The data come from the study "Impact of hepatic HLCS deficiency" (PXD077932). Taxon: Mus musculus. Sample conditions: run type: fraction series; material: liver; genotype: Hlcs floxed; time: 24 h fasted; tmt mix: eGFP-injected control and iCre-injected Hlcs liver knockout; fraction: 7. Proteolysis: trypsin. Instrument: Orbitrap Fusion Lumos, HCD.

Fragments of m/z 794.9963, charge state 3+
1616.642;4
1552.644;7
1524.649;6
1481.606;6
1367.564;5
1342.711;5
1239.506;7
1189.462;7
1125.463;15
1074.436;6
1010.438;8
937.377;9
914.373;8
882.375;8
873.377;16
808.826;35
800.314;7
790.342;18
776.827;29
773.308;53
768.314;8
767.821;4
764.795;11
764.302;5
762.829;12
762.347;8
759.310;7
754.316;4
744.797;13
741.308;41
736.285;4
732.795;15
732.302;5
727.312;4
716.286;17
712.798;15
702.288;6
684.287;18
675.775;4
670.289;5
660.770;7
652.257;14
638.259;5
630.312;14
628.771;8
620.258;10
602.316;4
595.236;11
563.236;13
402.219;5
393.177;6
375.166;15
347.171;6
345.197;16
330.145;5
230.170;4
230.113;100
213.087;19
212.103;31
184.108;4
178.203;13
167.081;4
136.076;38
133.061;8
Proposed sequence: [TMT6plex]-DGPMC[Carbamidomethyl]M[Oxidation]HDNQGGAPNYYPN
P(correct): 0.99
Elemental formula: C96[13C]4H144N27[15N]O34S3 | Explained intensity: 68% | Bonds covered: 17 of 18 | Precursor neutral mass: 2381.967 Da | Cleavage: one end was not made by the enzyme | Order taken from the database: P3-M4
Ions assigned:
| m/z | ion |
|---|---|
| 133.06 | y1 |
| 230.11 | y2 |
| 393.18 | y3 |
| 670.29 | y5 |
| 345.20 | b1 |
| 402.22 | b2 |
| 630.31 | b4 |
| 790.34 | b5 |
| 937.38 | b6 |
| 1074.44 | b7 |
| 1189.46 | b8 |
| 595.24 | b8^2 |
| 652.26 | b9^2 |
| 716.29 | b10^2 |
| 744.80 | b11^2 |
| 773.31 | b12^2 |
| 1616.64 | b13 |
| 808.83 | b13^2 |
| 914.37 | b15^2 |
| 212.10 | y2-18 |
| 213.09 | y2-17 |
| 375.17 | y3-18 |
| 873.38 | b6-64 |
| 1010.44 | b7-64 |
| 1125.46 | b8-64 |
| 1239.51 | b9-64 |
| 1367.56 | b10-64 |
| 736.29 | b11-17^2 |
| 1481.61 | b12-64 |
| 764.30 | b12-18^2 |
| 764.80 | b12-17^2 |
| 1552.64 | b13-64 |
| 800.31 | b13-17^2 |
| 602.32 | a4 |
| 762.35 | a5 |
| 136.08 | imm Y |
| 230.17 | intact tag |